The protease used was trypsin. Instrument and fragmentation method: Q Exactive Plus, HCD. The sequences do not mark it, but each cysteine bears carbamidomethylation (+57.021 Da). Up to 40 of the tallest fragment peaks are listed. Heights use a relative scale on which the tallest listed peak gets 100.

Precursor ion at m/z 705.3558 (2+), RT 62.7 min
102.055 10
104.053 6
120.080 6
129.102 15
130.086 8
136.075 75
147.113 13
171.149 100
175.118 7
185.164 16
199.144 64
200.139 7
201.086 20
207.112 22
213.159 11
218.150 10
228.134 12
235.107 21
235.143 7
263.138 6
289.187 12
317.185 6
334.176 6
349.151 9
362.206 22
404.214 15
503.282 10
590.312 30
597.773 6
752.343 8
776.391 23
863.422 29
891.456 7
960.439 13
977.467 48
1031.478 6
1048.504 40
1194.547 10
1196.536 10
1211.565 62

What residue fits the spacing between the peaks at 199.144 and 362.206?
The spacing of 163.062 matches tyrosine (Y), whose residue mass is 163.063.

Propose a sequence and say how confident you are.
VVYANSWSVDAAK (confidence 99%)

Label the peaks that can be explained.
129.102 y1-H2O, 130.086 y1-NH3, 136.075 imm. Y, 147.113 y1, 171.149 a2, 199.144 b2, 200.139 y2-H2O, 207.112 int(YA-CO), 218.150 y2, 235.107 int(YA), 235.143 int(VY-CO), 263.138 int(VY), 289.187 y3, 334.176 int(VYA), 349.151 int(YAN), 362.206 b3, 404.214 y4, 503.282 y5, 590.312 y6, 597.773 y11-NH3²⁺, 776.391 y7, 863.422 y8, 960.439 y9-NH3, 977.467 y9, 1031.478 y10-NH3, 1048.504 y10, 1194.547 y11-NH3, 1211.565 y11

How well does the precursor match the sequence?
The theoretical value, m/z 705.3566, yields a relative error of -1.2 ppm.